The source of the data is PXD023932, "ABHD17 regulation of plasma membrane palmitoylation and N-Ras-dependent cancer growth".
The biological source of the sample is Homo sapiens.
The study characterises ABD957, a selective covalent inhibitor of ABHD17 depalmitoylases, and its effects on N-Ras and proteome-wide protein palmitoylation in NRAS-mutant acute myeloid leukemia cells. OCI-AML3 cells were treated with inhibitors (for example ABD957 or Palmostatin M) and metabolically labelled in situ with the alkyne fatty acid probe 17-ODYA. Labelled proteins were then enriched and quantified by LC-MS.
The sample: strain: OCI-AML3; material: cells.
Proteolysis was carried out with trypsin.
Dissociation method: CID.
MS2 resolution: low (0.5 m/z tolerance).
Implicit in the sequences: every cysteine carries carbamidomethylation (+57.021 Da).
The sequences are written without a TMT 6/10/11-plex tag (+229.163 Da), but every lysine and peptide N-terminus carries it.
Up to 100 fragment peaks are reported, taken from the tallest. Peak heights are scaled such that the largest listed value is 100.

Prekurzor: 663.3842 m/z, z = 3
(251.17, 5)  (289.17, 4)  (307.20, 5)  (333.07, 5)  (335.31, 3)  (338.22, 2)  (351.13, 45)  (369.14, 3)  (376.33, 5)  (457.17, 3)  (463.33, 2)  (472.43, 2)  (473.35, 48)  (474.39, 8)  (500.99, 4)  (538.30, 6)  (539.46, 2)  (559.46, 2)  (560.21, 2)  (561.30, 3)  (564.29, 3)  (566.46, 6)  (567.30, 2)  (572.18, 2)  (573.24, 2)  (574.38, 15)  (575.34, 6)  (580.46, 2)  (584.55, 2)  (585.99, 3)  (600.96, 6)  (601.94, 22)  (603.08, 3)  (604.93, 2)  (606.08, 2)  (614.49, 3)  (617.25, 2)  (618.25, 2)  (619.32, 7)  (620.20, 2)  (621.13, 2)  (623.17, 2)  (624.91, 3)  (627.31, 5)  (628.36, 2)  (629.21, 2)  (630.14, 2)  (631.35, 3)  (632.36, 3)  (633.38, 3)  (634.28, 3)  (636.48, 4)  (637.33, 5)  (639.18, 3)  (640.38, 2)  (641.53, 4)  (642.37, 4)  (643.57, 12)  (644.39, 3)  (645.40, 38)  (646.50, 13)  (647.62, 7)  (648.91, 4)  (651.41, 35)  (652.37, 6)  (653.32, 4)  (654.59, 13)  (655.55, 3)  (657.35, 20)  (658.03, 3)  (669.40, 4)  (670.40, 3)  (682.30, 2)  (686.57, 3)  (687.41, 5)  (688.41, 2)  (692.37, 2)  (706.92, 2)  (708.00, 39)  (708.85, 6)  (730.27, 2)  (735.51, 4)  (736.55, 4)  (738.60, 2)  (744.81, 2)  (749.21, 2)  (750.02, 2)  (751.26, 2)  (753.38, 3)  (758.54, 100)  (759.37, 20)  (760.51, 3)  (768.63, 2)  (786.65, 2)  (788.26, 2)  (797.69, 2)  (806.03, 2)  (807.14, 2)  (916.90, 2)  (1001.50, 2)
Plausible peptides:
1. SYFPYLMAVLTPK | 90%
Mass error: +2.5 ppm
Explained intensity: 45%
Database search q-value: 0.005
Protein: Thiol S-methyltransferase TMT1B (TMT1B, Q6UX53)
Protein positions: 34-46
Labelled peaks: 758.54 (b11(2+)); 473.35 (y2); 708.00 (b10(2+)); 651.41 (b9(2+)); 601.94 (b8(2+)); 657.35 (precursor-H2O(3+)); 574.38 (y3); 474.39 (y2 13C); 575.34 (y3 13C); 687.41 (y4); 376.33 (y1); 627.31 (b3); 688.41 (y4 13C); 628.36 (b3 13C); 786.65 (y5)